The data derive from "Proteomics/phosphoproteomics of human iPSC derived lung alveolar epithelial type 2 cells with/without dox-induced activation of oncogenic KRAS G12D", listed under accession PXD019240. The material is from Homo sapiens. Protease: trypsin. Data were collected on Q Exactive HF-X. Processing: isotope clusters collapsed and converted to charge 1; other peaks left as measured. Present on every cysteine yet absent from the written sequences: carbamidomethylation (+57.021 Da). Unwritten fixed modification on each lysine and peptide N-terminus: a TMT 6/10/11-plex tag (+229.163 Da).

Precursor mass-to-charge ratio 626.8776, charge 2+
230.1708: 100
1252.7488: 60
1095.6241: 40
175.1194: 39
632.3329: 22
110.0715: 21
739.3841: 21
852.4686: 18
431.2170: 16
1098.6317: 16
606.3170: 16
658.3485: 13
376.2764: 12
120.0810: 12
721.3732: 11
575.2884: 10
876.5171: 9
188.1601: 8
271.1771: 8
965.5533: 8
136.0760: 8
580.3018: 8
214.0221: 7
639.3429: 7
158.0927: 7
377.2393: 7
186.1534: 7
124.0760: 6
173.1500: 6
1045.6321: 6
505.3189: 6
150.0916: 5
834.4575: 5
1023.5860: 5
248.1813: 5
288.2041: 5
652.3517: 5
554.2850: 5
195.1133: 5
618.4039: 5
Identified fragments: y1 175.1194, y2 288.2041, y8 876.5171, b1 377.2393, b4 652.3517, b5 739.3841, b6 852.4686, b7 965.5533, y1-NH3 158.0927, y2-NH3 271.1771, b5-H2O 721.3732, b6-H2O 834.4575, precursor 1252.7488, immonium F 120.0810, cleaved tag 230.1708
Possible peptides:
1. FSTSSLLLR (confidence 0.99)
Mods: only the fixed ones | Molecular formula: C54[13C]4H98N13[15N]O16 | Calculated mass: 1251.7390 Da | Precursor mass error: +1.3 ppm | Backbone bonds with an ion: 6 of 8 | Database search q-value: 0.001 | From protein: General transcription factor 3C polypeptide 5 (GTF3C5, Q9Y5Q8) | Protein's organism: Homo sapiens | Order not fixed by the main ion series: S2-S4